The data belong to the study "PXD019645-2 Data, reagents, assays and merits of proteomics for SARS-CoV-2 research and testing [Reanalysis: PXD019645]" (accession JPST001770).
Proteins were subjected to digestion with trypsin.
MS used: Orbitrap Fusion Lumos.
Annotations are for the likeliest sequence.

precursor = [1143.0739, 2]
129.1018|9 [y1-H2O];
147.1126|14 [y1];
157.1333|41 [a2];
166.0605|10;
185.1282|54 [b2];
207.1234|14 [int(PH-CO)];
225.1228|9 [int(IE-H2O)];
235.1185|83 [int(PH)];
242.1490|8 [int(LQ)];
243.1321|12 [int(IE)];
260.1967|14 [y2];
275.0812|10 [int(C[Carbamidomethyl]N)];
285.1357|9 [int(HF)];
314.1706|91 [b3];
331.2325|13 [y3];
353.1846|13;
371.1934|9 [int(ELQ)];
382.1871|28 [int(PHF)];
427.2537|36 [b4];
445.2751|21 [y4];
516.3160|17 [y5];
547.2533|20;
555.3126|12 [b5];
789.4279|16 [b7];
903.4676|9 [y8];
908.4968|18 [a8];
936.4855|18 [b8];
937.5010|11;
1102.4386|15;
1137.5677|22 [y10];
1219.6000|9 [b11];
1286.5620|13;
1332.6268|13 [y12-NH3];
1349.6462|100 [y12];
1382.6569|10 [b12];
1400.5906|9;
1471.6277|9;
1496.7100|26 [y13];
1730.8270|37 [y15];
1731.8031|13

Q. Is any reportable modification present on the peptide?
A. Yes, record carbamidomethylation on C13.

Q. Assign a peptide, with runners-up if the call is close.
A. AIELQPHFPDAYC[Carbamidomethyl]NLANALK, high, 99%

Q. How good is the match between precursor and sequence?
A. The calculated value is m/z 1143.0728, and the resulting error is +1.0 ppm.

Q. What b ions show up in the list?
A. b2, b3, b4, b5, b7, b8, b11 and b12.

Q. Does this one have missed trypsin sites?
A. Missed cleavages: none.

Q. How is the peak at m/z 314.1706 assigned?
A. Peak at m/z 314.1706, assigned b3: the first 3 residues (AIE), charge 1+.